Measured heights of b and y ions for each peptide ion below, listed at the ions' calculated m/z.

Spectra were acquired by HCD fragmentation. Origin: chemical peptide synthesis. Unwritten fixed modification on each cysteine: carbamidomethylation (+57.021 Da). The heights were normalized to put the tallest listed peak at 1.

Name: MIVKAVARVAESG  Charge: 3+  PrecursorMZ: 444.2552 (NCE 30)
163.071 [1.000] <y2>
245.132 [0.930] <b2>
344.200 [0.150] <b3>
435.273 [0.230] <b8^2+>
484.807 [0.080] <b9^2+>
494.283 [0.110] <y10^2+>
520.326 [0.230] <b10^2+>
543.332 [0.090] <b5>
543.817 [0.060] <y11^2+>
584.847 [0.690] <b11^2+>
600.359 [0.110] <y12^2+>
618.321 [0.050] <y6>
628.363 [0.140] <b12^2+>
689.358 [0.130] <y7>
788.426 [0.110] <y8>
859.463 [0.300] <y9>
987.558 [0.050] <y10>

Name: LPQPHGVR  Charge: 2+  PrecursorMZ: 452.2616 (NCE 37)
175.119 [0.090] <y1>
211.144 [0.050] <b2>
234.638 [0.070] <y4^2+>
283.164 [0.060] <y5^2+>
331.209 [0.090] <y3>
395.720 [0.040] <y7^2+>
468.268 [0.110] <y4>
565.320 [1.000] <y5>
693.379 [0.110] <y6>
790.432 [0.090] <y7>

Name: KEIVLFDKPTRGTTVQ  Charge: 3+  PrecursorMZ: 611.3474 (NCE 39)
147.076 [1.000] <y1>
246.145 [0.095] <y2>
258.145 [0.143] <b2>
371.229 [0.206] <b3>
430.235 [0.032] <y8^2+>
470.297 [0.111] <b4>
494.283 [0.016] <y9^2+>
583.381 [0.111] <b5>
586.340 [0.064] <b10^2+>
661.363 [0.032] <y6>
730.450 [0.032] <b6>
731.407 [0.048] <y13^2+>
743.425 [0.032] <b13^2+>
762.410 [0.048] <y7>
793.949 [0.032] <b14^2+>
845.477 [0.032] <b7>
859.463 [0.540] <y8>
987.558 [0.127] <y9>
1102.585 [0.064] <y10>
1249.654 [0.032] <y11>
1362.738 [0.032] <y12>

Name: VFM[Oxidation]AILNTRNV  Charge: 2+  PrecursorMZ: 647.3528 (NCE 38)
232.129 [0.030] <y2>
247.144 [0.300] <b2>
388.230 [0.070] <y3>
394.180 [0.300] <b3>
465.217 [0.160] <b4>
489.278 [0.140] <y4>
578.301 [0.020] <b5>
603.321 [0.440] <y5>
716.405 [1.000] <y6>
829.489 [0.450] <y7>
900.526 [0.790] <y8>
1047.562 [0.100] <y9>

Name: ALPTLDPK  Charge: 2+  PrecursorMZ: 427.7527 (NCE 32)
147.113 [0.080] <y1>
185.128 [0.090] <b2>
244.166 [1.000] <y2>
335.692 [0.040] <y6^2+>
359.193 [0.030] <y3>
472.277 [0.020] <y4>
573.324 [0.050] <y5>
670.377 [0.290] <y6>

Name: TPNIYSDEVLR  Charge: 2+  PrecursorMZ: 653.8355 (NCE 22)
175.119 [0.040] <y1>
199.108 [0.150] <b2>
288.203 [0.020] <y2>
313.151 [0.090] <b3>
387.271 [0.030] <y3>
426.235 [0.420] <b4>
497.764 [0.010] <y8^2+>
516.314 [0.060] <y4>
554.785 [0.160] <y9^2+>
589.298 [0.110] <b5>
603.312 [0.560] <y10^2+>
631.341 [0.080] <y5>
676.330 [0.020] <b6>
718.373 [0.320] <y6>
791.357 [0.030] <b7>
881.436 [1.000] <y7>
994.520 [0.150] <y8>
1019.468 [0.020] <b9>
1108.563 [0.200] <y9>
1132.552 [0.020] <b10>

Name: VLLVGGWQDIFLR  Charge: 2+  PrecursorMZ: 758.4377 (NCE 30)
175.119 [0.060] <y1>
213.160 [0.790] <b2>
326.244 [0.570] <b3>
425.312 [0.030] <b4>
435.271 [0.080] <y3>
546.285 [0.030] <y9^2+>
548.355 [0.110] <y4>
595.819 [0.070] <y10^2+>
652.362 [0.040] <y11^2+>
663.382 [0.090] <y5>
791.441 [0.130] <y6>
977.520 [0.110] <y7>
1034.542 [0.220] <y8>
1091.563 [1.000] <y9>
1190.632 [0.450] <y10>
1303.716 [0.190] <y11>

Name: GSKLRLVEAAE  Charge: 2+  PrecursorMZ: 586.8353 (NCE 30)
145.061 [0.090] <b2>
148.060 [0.880] <y1>
219.098 [0.770] <y2>
273.156 [0.050] <b3>
290.135 [0.150] <y3>
377.750 [0.100] <b7^2+>
386.240 [0.040] <b4>
419.177 [0.120] <y4>
442.272 [0.280] <b8^2+>
477.790 [1.000] <b9^2+>
513.309 [0.960] <b10^2+>
514.809 [0.120] <y9^2+>
542.341 [0.090] <b5>
655.425 [0.080] <b6>
754.493 [0.400] <b7>
787.431 [0.120] <y7>
883.536 [0.490] <b8>
900.515 [0.230] <y8>
954.573 [0.630] <b9>
1025.610 [0.550] <b10>
1028.610 [0.050] <y9>

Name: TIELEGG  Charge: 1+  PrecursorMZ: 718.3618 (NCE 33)
133.061 [0.020] <y2>
215.139 [0.980] <b2>
262.103 [0.090] <y3>
344.182 [1.000] <b3>
375.187 [0.080] <y4>
457.266 [0.170] <b4>
504.230 [0.030] <y5>
586.308 [0.040] <b5>

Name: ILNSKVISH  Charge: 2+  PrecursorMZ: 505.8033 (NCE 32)
156.077 [1.000] <y1>
227.175 [0.450] <b2>
228.134 [0.080] <y4^2+>
243.109 [0.440] <y2>
335.698 [0.060] <y6^2+>
341.218 [0.110] <b3>
356.193 [0.270] <y3>
392.719 [0.550] <y7^2+>
428.250 [0.020] <b4>
449.261 [0.860] <y8^2+>
455.261 [0.270] <y4>
556.345 [0.060] <b5>
583.356 [0.190] <y5>
655.414 [0.180] <b6>
670.388 [0.350] <y6>
784.431 [0.960] <y7>
855.530 [0.070] <b8>
897.515 [0.220] <y8>